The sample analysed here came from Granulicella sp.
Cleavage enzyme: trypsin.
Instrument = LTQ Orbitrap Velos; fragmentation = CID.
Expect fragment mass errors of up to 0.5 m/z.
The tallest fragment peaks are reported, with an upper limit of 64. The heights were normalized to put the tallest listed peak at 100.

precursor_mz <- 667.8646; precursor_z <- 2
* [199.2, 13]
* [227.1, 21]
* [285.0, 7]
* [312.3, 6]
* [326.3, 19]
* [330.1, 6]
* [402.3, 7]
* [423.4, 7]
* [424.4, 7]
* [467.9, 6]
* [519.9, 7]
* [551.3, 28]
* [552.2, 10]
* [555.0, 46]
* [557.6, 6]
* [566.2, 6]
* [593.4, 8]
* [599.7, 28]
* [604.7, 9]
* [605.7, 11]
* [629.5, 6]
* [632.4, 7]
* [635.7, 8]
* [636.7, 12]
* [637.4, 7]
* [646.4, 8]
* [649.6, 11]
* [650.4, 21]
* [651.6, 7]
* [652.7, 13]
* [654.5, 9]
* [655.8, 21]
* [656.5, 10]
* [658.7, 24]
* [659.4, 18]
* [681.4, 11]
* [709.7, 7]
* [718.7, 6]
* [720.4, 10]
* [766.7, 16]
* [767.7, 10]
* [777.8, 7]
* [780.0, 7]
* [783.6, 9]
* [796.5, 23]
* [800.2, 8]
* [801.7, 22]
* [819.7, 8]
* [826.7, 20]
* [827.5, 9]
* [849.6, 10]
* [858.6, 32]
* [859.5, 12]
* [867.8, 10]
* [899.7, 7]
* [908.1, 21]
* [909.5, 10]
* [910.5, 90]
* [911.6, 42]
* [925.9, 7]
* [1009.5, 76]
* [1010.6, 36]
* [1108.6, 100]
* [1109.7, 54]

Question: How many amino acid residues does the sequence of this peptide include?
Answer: Its length is 11 residues.

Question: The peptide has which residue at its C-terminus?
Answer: K = lysine.

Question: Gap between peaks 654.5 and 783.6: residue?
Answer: Between the peaks lies a gap of 129.1, matching glutamate (E), for which the residue mass is 129.0.

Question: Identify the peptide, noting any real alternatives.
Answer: LLVVNDEYELK
Conf.: 99%

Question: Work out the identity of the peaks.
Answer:
681.4 → y5
796.5 → y6 +D
910.5 → y7 +N
1009.5 → y8 +V
1108.6 → y9 +V
555.0 → y9++
227.1 → b2 +LL
326.3 → b3 +V
654.5 → b6 +VND
783.6 → b7 +E
637.4 → b6-NH3
199.2 → a2
911.6 → y7 isotope
1010.6 → y8 isotope
1109.7 → y9 isotope

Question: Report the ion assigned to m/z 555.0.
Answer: Ion: y9++. m/z: 555.0. Corresponds to the last 9 residues (VVNDEYELK), charge 2+.

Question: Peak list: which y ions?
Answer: y5, y6, y7, y8 and y9.

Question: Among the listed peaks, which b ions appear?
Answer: b2, b3, b6 and b7.

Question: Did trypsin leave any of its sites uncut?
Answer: No missed sites.